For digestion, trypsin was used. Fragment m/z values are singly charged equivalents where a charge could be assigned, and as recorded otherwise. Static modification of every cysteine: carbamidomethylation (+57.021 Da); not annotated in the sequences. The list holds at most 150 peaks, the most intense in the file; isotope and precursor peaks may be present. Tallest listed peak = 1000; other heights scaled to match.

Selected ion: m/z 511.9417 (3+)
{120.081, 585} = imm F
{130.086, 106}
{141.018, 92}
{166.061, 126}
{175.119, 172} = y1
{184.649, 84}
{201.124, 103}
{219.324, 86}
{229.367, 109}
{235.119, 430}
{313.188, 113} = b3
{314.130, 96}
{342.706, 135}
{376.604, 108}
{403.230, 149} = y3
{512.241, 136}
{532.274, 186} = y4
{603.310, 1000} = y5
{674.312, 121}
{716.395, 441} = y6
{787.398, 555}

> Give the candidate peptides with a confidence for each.
1) LAQMQVFLAEIDR (confident, 99%)